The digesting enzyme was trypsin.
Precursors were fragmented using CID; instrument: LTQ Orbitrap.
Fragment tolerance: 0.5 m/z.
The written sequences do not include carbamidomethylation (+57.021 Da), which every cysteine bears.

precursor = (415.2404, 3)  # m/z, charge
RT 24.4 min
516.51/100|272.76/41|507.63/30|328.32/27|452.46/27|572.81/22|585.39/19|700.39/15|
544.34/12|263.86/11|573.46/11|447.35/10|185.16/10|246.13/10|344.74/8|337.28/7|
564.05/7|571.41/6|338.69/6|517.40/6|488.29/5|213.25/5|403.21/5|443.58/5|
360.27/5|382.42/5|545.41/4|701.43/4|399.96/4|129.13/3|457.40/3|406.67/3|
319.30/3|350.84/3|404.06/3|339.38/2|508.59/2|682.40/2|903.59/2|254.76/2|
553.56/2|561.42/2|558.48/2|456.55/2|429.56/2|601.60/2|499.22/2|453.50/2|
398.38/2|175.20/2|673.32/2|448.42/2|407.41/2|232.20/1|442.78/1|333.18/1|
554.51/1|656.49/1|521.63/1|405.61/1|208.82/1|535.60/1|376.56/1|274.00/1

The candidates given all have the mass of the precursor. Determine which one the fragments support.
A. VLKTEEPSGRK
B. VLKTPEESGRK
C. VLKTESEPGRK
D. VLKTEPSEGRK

Chosen: A (VLKTEEPSGRK). Counting the matched b and y ions gives 15 for A, 8 for B, 11 for C and 10 for D.

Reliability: 0.99
Assignments: 129.13: y1-18 | 185.16: a2 | 213.25: b2 | 263.86: y5-18(2+) | 272.76: y5(2+) | 328.32: y6-18(2+) | 337.28: y6(2+) | 350.84: b6(2+) | 360.27: y3 | 447.35: y4 | 448.42: y4 M+1 | 452.46: y8(2+) | 516.51: y9(2+) | 544.34: y5 | 545.41: y5 M+1 | 571.41: b5 | 572.81: y10(2+) | 682.40: b6-18 | 700.39: b6 | 701.43: b6 M+1 | 903.59: y8